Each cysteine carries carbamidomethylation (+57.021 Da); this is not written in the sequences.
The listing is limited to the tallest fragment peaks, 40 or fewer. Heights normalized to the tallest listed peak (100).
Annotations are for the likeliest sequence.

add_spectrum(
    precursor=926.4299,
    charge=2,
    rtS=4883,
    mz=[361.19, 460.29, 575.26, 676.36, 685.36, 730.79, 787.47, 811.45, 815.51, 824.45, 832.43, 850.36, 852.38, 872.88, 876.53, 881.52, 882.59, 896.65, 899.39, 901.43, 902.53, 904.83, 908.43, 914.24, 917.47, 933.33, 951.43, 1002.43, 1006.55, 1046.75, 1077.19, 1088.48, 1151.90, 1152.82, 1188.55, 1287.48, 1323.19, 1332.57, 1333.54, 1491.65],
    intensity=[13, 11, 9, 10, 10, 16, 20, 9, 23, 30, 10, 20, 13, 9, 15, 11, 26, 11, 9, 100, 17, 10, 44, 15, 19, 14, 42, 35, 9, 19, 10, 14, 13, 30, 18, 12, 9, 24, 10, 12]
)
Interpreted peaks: 901.43: y7, 951.43: b9, 1002.43: y8, 824.45: b15 2+, 1332.57: y12, 787.47: y14 2+, 850.36: b8, 917.47: precursor-H2O 2+, 1188.55: y10, 902.53: y7 iso1, 730.79: y13 2+, 933.33: b9-H2O, 361.19: y2, 1491.65: b14, 460.29: y3, 832.43: b8-H2O, 1333.54: y12 iso1, 676.36: y5, 575.26: y4
Rank 1: DYLQGSGETPQTDVRW - very high, 99%
Formula: C80H118N22O29; Theoretical neutral mass: 1850.8435 Da; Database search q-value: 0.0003

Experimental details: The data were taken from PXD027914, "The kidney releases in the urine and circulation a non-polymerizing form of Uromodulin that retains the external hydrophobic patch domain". Organism: Homo sapiens. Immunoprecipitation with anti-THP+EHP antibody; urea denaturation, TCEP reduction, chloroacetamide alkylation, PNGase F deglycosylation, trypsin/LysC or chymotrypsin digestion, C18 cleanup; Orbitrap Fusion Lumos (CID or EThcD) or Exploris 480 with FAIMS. Conditions of this sample: method: Orbitrap Fusion Lumos, chymotrypsin digest, CID. The digestion used chymotrypsin. Fragmentation | CID. Fragments were measured at unit resolution, so match them within 0.5 m/z.